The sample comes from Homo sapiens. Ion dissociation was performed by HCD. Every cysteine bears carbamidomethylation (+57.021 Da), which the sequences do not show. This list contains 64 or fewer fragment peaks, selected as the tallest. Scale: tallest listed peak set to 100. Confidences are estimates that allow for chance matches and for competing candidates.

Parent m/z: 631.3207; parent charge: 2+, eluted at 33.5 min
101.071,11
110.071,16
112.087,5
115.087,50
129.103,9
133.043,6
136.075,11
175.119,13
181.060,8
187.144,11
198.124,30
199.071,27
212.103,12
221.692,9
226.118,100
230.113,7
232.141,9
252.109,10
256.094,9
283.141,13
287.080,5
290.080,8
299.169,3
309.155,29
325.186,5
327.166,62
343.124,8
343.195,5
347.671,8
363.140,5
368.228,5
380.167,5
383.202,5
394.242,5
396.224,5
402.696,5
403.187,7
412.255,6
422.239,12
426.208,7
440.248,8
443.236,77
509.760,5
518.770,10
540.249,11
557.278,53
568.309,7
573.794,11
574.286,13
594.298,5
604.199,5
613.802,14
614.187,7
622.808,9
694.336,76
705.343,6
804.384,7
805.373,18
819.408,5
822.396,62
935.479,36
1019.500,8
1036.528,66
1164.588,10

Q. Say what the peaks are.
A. 101.071 immonium Q; 110.071 immonium H; 112.087 immonium R-NH3; 175.119 y1+; 198.124 a2+; 212.103 internal-NP; 226.118 b2+; 230.113 internal-QT; 232.141 y2+; 252.109 internal-HN; 299.169 a3+; 309.155 b3-H2O+; 325.186 internal-QTI-H2O; 327.166 b3+; 343.195 internal-QTI; 347.671 y6++; 380.167 internal-QHN; 403.187 y7-NH3++; 412.255 a4+; 422.239 b4-H2O+; 426.208 y4-NH3+; 440.248 b4+; 443.236 y4+; 509.760 y9-H2O++; 518.770 y9++; 540.249 y5-NH3+; 557.278 y5+; 568.309 b5+; 573.794 y10-H2O++; 574.286 y10-NH3++; 622.808 parent-NH3++; 694.336 y6+; 805.373 y7-NH3+; 819.408 b7+; 822.396 y7+; 935.479 y8+; 1019.500 y9-NH3+; 1036.528 y9+; 1164.588 y10+

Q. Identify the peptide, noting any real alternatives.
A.
1) PQTIQHNPNGR	very strong

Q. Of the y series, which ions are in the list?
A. y1, y2, y4, y5, y6, y7, y8, y9 and y10.

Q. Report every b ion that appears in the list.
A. b2, b3, b4, b5 and b7.